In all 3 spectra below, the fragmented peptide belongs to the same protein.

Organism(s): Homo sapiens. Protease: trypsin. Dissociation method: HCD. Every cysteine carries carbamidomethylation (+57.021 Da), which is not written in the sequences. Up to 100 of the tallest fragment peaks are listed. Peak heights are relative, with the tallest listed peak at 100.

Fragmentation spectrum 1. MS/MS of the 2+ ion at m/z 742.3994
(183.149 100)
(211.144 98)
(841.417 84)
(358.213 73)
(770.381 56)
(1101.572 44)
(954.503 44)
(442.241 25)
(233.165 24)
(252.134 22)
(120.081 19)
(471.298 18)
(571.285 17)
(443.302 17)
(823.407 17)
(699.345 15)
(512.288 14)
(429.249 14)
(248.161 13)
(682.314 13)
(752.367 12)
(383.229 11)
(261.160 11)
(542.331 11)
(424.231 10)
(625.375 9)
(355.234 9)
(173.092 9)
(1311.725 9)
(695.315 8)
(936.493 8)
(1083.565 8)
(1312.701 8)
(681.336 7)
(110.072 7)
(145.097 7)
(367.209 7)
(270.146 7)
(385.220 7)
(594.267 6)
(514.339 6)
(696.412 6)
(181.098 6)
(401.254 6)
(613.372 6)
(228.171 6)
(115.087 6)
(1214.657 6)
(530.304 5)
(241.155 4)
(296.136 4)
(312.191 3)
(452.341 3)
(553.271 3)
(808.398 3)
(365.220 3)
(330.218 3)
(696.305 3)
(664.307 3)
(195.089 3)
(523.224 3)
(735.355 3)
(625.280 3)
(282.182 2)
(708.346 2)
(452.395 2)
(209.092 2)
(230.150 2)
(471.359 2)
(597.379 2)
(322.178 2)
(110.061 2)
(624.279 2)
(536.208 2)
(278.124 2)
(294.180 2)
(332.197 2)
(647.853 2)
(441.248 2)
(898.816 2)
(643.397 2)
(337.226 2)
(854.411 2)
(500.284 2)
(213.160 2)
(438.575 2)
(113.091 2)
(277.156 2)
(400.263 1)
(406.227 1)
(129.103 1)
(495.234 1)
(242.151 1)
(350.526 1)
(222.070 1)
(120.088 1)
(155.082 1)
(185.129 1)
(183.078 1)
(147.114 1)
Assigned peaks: y1 = 147.114; y2 = 248.161; y3 = 385.220; y4 = 442.241; y5 = 571.285; y6 = 699.345; y7 = 770.381; y8 = 841.417; y9 = 954.503; y10 = 1101.572; y11 = 1214.657; b2 = 173.092; b3 = 270.146; b4 = 383.229; b5 = 530.304; y1-H2O = 129.103; y2-H2O = 230.150; y3-H2O = 367.209; y4-H2O = 424.231; y5-H2O = 553.271; y6-H2O = 681.336; y6-NH3 = 682.314; y7-H2O = 752.367; y8-H2O = 823.407; y9-H2O = 936.493; y10-H2O = 1083.565; b2-H2O = 155.082; b3-H2O = 252.134; b4-H2O = 365.220; b5-H2O = 512.288; b6-H2O = 625.375; b7-H2O = 696.412; a2 = 145.097; a3 = 242.151; a4 = 355.234; int PL-CO = 183.149; int IA = 185.129; int GH = 195.089; int PL = 211.144; int LF-CO = 233.165; int LF = 261.160; int GHT-H2O = 278.124; int TPL-H2O = 294.180; int GHT = 296.136; int TPL = 312.191; int FIA = 332.197; int PLF = 358.213; int PLFI = 471.298; int PLFIA = 542.331; int PLFIAA = 613.372; H immonium = 110.072; F immonium = 120.081
Candidate peptides:
1. ATPLFIAAQEGHTK (99%)

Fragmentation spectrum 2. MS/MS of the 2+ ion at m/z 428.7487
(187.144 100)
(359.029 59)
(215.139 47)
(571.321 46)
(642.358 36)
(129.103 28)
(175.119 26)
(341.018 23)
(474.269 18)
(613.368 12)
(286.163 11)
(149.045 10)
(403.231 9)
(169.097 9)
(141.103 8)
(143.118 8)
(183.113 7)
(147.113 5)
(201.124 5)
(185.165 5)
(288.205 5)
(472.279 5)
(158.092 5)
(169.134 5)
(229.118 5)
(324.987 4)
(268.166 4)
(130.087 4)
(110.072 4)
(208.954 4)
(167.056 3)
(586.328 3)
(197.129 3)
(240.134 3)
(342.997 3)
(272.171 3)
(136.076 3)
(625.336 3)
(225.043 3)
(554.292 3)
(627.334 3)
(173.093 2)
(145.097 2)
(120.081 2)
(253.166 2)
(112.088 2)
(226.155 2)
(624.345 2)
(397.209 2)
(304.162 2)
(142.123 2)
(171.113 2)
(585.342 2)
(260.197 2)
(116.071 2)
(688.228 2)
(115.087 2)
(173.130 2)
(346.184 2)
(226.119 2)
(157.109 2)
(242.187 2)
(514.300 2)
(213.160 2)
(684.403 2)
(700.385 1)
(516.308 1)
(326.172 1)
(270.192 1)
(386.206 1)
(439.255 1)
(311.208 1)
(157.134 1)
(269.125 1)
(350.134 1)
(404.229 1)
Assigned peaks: y1 = 175.119; y2 = 304.162; y3 = 403.231; y4 = 474.269; y5 = 571.321; y5^2+ = 286.163; y6 = 642.358; b2 = 215.139; y1-H2O = 157.109; y1-NH3 = 158.092; y3-NH3 = 386.206; y5-NH3 = 554.292; y6-H2O = 624.345; y6-NH3 = 625.336; b2-H2O = 197.129; b3-H2O = 268.166; a2 = 187.144; int AP-CO = 141.103; int AV-CO = 143.118; int AP = 169.097; int AV = 171.113; int VE-CO = 201.124; int VE = 229.118; int APA = 240.134; int PAVE = 397.209; R-NH3 immonium = 112.088
Candidate peptides:
1. TLAPAVER (99%)

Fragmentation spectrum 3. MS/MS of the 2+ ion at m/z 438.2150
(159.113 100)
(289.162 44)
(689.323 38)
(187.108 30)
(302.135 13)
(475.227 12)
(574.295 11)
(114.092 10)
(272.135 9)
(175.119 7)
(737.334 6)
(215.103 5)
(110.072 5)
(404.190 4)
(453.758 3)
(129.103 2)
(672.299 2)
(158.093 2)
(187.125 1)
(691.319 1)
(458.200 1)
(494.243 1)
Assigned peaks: y1 = 175.119; y2 = 289.162; y3 = 404.190; y4 = 475.227; y5 = 574.295; y6 = 689.323; b2 = 187.108; b3 = 302.135; y1-NH3 = 158.093; y2-NH3 = 272.135; y4-NH3 = 458.200; y6-NH3 = 672.299; a2 = 159.113; int VD = 215.103
Candidate peptides:
1. SVDVADNR (99%)

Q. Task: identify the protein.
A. Ankyrin repeat and SOCS box protein 3 (ASB3, Q9Y575).

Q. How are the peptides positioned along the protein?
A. SVDVADNR (35-42), ATPLFIAAQEGHTK (213-226), TLAPAVER (433-440).

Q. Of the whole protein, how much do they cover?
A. Together they cover 30 out of 518 residues (6%).